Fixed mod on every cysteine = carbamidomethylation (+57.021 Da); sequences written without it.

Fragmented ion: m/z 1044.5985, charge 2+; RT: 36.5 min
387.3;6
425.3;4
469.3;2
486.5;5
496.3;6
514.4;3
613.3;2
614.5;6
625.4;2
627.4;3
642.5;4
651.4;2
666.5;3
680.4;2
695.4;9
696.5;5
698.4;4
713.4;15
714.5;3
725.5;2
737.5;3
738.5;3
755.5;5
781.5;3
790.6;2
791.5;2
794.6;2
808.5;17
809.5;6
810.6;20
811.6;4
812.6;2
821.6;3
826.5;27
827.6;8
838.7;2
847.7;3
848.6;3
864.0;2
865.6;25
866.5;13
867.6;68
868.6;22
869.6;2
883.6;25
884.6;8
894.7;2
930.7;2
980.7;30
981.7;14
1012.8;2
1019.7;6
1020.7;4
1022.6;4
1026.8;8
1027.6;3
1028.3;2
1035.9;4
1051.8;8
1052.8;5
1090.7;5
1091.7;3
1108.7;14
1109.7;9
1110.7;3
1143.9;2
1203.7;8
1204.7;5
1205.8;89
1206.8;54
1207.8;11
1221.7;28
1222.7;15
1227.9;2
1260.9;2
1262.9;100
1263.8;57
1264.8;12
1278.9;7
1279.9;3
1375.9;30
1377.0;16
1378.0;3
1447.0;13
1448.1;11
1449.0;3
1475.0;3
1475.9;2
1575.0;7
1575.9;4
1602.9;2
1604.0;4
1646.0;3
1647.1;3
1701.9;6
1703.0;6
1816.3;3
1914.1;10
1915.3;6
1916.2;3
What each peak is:
  1262.9 y13
  1205.8 y12
  867.6 y8
  1263.8 y13+i
  1206.8 y12+i
  980.7 y9
  1375.9 y14
  1221.7 b15
  826.5 b10
  865.6 b11-H2O
  883.6 b11
  868.6 y8+i
  810.6 y7
  808.5 b10-H2O
  1377.0 y14+i
  713.4 b9
  1222.7 b15+i
  981.7 y9+i
  1108.7 b14 or y11
  1447.0 y15
  1448.1 y15+i
  1914.1 b22
  695.4 b9-H2O
  827.6 b10+i
  1203.7 b15-H2O
  884.6 b11+i
  1051.8 y10
  1278.9 b16
  1701.9 b20
  1915.3 b22+i
  387.3 y3
  496.3 b7-H2O
  1703.0 b20+i
  1019.7 b13-H2O
  1052.8 y10+i
  811.6 y7+i
  642.5 b8
  425.3 b6-H2O
  1279.9 b16+i
  514.4 b7
  714.5 b9+i
  1647.1 y17+i
  1646.0 y17
  1475.0 b18
  625.4 b8-NH3
  1602.9 b19
  469.3 y4-NH3
  1260.9 b16-H2O
  1475.9 b18+i
Potential peptides:
- TGAAAAAQALGPGALGPVQVLVR (99%)
Modifications: none | Elemental formula: C92H158N28O27 | Mass error: -1.3 ppm | Protein match: Heme uptake protein MmpL11 (mmpL11, P9WJT9) | Residues: 408-430 | Neutral mass: 2087.182 Da

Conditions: Organism(s): Mycobacterium tuberculosis variant bovis BCG. Recorded for this sample: strain: BCG; material: membrane vesicles; extract: SDS-PAGE in-gel tryptic digest. The protease used was trypsin. The instrument in this experiment was LTQ Orbitrap Velos Pro. MS2 resolution: low (0.5 m/z tolerance).